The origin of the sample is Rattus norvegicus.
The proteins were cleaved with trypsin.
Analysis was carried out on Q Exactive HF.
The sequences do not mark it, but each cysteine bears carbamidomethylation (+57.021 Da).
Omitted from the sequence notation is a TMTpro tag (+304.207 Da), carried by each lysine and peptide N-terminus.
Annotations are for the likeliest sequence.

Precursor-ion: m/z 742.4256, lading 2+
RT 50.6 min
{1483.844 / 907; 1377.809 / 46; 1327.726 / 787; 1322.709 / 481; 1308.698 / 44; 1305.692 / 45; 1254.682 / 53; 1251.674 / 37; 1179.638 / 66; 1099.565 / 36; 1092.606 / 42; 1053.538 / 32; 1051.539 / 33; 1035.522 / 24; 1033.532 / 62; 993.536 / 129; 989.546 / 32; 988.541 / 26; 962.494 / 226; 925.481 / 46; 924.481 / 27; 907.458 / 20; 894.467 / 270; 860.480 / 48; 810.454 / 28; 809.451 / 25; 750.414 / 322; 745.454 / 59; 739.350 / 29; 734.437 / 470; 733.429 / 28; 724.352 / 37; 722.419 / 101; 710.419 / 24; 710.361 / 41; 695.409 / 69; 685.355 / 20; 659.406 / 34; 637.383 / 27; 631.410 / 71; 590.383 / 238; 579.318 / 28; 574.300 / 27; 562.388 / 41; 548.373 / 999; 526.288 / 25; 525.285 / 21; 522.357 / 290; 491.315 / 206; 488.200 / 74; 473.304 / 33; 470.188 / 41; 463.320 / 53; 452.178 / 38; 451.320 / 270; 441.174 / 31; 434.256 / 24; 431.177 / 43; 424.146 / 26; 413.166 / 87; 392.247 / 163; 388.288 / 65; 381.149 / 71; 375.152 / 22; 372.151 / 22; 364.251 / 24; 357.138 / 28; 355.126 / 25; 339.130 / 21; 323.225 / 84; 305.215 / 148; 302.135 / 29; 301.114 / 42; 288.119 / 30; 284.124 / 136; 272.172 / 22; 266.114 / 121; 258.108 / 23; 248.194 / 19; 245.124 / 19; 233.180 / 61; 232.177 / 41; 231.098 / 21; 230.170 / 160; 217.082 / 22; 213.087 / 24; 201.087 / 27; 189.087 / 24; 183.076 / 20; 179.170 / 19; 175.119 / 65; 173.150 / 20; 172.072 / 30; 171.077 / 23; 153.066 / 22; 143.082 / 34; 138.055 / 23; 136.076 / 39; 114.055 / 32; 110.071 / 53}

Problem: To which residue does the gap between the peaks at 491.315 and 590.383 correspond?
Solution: The gap equals 99.068 and corresponds to valine (V), which has a residue mass of 99.068.

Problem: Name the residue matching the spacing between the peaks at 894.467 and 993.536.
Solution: The gap is 99.069, which matches valine (V), residue mass 99.068.

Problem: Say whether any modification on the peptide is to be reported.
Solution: No.

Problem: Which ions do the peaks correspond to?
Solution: 451.32 is y1 +K | 522.36 is y2 +A | 637.38 is y3 +D | 734.44 is y4 +P | 894.47 is y5 +C | 993.54 is y6 +V | 1092.61 is y7 +V | 392.25 is b1 +S | 491.32 is b2 +V | 590.38 is b3 +V | 750.41 is b4 +C | 962.49 is b6 +PD | 1033.53 is b7 +A | 473.30 is b2-H2O | 364.25 is a1 | 463.32 is a2 | 562.39 is a3 | 722.42 is a4 | 1483.84 is parent | 284.12 is int PDA | 305.22 is tag ion

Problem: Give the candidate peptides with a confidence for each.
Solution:
- SVVCPDAK (0.99)

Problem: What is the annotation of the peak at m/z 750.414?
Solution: You are looking at b4 at m/z 750.414, which corresponds to the first 4 residues (SVVC), charge 1+.

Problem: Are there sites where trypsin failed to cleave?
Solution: Count: 0.